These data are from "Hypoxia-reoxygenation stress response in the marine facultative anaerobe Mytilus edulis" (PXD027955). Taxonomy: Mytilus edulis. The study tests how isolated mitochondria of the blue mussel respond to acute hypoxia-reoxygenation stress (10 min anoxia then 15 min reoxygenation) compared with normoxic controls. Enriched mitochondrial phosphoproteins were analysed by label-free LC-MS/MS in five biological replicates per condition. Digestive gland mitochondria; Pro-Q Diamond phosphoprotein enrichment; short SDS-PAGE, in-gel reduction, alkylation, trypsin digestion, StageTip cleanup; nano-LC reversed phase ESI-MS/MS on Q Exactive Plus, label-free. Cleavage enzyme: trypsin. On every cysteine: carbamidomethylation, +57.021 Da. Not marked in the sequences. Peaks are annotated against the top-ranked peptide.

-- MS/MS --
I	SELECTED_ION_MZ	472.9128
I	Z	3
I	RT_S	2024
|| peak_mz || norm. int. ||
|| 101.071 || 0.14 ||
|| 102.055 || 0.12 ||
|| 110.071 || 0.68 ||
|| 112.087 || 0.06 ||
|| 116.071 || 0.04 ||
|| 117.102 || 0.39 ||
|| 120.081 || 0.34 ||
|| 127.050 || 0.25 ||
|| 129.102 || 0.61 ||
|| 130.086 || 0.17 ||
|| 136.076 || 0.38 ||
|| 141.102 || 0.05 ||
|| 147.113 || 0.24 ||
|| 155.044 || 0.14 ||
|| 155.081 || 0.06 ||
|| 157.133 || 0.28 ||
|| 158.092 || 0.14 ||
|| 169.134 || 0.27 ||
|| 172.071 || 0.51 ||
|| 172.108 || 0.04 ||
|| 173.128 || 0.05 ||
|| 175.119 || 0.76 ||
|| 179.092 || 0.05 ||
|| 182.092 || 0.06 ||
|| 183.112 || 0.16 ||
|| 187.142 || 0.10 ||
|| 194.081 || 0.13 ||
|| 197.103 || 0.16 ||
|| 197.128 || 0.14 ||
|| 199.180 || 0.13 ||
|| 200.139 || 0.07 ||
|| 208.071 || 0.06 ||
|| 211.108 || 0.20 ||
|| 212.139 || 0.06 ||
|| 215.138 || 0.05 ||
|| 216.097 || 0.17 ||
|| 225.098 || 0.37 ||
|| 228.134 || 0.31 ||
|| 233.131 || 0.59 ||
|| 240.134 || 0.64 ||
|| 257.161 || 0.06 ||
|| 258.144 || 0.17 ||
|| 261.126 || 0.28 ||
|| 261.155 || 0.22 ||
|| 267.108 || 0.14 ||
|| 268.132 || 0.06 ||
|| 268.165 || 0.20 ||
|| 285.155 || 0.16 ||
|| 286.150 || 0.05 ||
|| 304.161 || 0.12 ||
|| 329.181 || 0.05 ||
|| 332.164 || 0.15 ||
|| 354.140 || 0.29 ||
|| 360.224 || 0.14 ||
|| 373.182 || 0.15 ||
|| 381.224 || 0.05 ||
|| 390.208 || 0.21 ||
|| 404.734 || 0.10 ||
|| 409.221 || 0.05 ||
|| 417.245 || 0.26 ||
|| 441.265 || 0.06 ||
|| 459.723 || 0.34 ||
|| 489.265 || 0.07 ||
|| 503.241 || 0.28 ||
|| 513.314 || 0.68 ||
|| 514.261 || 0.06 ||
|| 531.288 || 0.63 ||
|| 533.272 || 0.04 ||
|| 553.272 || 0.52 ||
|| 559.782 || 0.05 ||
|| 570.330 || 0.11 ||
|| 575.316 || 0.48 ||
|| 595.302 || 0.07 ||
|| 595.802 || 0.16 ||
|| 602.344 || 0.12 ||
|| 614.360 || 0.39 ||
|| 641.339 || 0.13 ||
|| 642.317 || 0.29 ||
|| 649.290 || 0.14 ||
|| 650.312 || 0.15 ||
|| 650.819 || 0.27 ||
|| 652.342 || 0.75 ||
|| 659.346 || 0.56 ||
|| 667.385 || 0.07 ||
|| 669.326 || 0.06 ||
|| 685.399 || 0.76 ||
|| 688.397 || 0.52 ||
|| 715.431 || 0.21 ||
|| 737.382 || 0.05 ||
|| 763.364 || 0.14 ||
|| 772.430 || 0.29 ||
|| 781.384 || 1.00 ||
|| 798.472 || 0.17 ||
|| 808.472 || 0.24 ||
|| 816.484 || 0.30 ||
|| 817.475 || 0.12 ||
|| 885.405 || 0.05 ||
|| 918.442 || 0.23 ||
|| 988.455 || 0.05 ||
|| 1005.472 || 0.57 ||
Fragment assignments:
101.071 immonium Q
102.055 immonium E
110.071 immonium H
112.087 immonium R-NH3
136.076 immonium Y
158.092 y1-NH3
175.119 y1
200.139 a2
211.108 b2-NH3
228.134 b2
268.132 y4-H2O++
286.150 y2-NH3
354.140 int. SHE
373.182 y3-NH3
390.208 y3
409.221 int. AISH
459.723 y7++
503.241 y8++
514.261 b9++
553.272 y4
559.782 y9++
595.302 y10++
650.819 y11-NH3++
652.342 y5
781.384 y6
918.442 y7
988.455 y8-NH3
1005.472 y8
Call: VQAISHEVYSQR
How sure: 99%
PTMs: none
Formula: C61H97N19O20
Monoisotopic mass: 1415.7157 Da
Precursor mass error: +0.6 ppm
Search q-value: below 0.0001
Source protein: Peroxisomal membrane protein PEX14 (MEDL_43298, A0A8S3TNN7)
Location: 188-199
Protein's organism: Mytilus edulis
Measured neutral mass: 1415.717 Da